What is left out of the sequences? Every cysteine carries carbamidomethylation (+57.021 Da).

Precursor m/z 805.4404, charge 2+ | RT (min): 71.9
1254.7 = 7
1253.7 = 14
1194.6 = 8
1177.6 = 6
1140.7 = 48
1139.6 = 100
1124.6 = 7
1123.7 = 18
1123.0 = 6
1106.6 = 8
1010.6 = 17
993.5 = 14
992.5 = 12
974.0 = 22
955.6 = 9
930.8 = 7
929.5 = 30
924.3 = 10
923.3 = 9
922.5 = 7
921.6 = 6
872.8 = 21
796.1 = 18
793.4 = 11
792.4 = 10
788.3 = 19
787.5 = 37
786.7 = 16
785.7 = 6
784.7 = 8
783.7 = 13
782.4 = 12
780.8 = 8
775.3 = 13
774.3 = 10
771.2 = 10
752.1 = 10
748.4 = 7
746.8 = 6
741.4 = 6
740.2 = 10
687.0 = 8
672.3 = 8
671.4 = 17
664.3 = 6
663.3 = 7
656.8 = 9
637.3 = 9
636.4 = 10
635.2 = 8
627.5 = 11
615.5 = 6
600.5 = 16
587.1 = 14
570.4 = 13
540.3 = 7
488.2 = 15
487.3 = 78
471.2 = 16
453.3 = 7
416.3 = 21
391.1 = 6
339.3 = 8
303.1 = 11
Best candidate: ENLNPIEEAIALQR
ID confidence: 0.50
Lower-ranked matches: ENLNPLEEALALQR, 0.50
Measured neutral mass: 1608.866 Da
Assignments under the best match:
mz,ion
1139.6,y10
487.3,y4
1140.7,y10 isotope
929.5,y8
416.3,y3
1123.7,b10
1010.6,b9
671.4,y6
471.2,b4
600.5,y5
488.2,y4 isotope
993.5,b9-NH3
1253.7,y11
570.4,y10²⁺
782.4,a7 or y7-H2O
992.5,b9-H2O
627.5,y11²⁺
793.4,b7-NH3
303.1,y2
792.4,b7-H2O
339.3,b3-H2O
1106.6,b10-NH3
672.3,y6 isotope
1194.6,b11
1124.6,b10 isotope
922.5,b8-NH3
540.3,a5
663.3,b6-H2O
453.3,b4-H2O
1254.7,y11 isotope
1177.6,b11-NH3
921.6,b8-H2O

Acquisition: The sample: organism: Azotobacter chroococcum; strain: NCIMB 8003; material: cells. Cleaved with trypsin. Fragment spectra were generated by CID and measured on Orbitrap Fusion. MS2 resolution: low (0.5 m/z tolerance).